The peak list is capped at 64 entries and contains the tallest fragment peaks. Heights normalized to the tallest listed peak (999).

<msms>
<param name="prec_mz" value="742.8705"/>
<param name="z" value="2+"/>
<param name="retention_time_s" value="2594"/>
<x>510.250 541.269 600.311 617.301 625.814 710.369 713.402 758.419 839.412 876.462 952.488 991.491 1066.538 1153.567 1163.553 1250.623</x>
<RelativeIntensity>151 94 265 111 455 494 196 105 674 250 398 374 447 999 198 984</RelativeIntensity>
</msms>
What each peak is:
- y4, 510.250
- y11-NH3^2+, 617.301
- y11^2+, 625.814
- y6, 710.369
- y7, 839.412
- y8, 952.488
- y9, 1066.538
- y10, 1153.567
- y11, 1250.623
Ranked matches:
- SFPSNLESIMFGR | 0.99
Mods: none
Chemical formula: C66H101N17O20S
Mass error: +9.1 ppm
Precursor neutral mass: 1483.726 Da
Residues the ladder does not order: S1-F2, S8-I9, M10-R13

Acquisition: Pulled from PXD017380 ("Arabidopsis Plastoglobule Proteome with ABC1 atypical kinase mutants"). Origin (species): Arabidopsis thaliana. The sample: strain: Col-0; time: 2.5 weeks growth; medium: soil, 16 hour photoperiod. enzyme=trypsin. Acquisition instrument: Q Exactive.